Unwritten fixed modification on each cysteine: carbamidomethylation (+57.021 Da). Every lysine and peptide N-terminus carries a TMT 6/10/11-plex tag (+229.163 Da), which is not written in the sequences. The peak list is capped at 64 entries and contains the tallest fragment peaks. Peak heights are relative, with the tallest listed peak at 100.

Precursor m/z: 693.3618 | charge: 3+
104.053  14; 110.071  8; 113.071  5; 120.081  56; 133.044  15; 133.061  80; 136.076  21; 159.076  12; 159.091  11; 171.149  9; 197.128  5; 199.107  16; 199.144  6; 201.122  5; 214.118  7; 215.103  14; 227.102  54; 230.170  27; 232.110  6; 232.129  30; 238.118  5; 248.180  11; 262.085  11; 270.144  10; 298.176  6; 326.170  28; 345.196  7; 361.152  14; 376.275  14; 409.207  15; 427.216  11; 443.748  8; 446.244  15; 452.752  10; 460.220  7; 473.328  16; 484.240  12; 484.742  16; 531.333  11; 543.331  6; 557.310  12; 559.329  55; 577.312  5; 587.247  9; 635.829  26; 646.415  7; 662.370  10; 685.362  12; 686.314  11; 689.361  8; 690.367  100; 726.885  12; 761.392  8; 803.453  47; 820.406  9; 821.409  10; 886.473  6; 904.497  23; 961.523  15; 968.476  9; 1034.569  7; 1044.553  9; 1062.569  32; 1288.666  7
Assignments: [(690.367, "b4"), (133.061, "y1"), (559.329, "b3"), (227.102, "PE internal"), (803.453, "b5"), (1062.569, "b8"), (232.129, "y2"), (326.170, "PEV internal"), (230.170, "intact tag"), (904.497, "b6"), (199.107, "TP internal"), (961.523, "b7"), (446.244, "b2"), (133.044, "imm(C(cam))"), (104.053, "imm(M)"), (215.103, "y2-NH3"), (361.152, "VTC internal"), (159.076, "TG internal"), (262.085, "TC internal"), (686.314, "PEVTCV internal"), (531.333, "a3"), (427.216, "TPEV internal"), (662.370, "a4"), (587.247, "PEVTC internal"), (1044.553, "b8-H2O"), (171.149, "VV-CO internal"), (1034.569, "a8"), (460.220, "VTCV internal"), (214.118, "y2-H2O"), (1288.666, "b10"), (345.196, "b1"), (199.144, "VV internal"), (201.122, "VT internal")]
Likeliest peptide: DTLMITGTPEVTCVVVN
Estimated probability: 0.99
Chemical formula: C86[13C]4H153N20[15N]O30S2
Theoretical neutral mass: 2077.0638 Da
Precursor mass error: -0.1 ppm
Share of listed intensity explained: 66%
Backbone bonds with an ion: 11 of 16
Observed mass: 2077.064 Da
Residues whose order the peaks leave open: P9-E10, V11-V15

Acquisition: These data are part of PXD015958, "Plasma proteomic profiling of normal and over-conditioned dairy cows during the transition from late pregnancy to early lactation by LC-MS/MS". Material from Bos taurus was analysed. Sample details: strain: Holstein; material: blood plasma. Digested with trypsin. Instrument: Q Exactive Plus.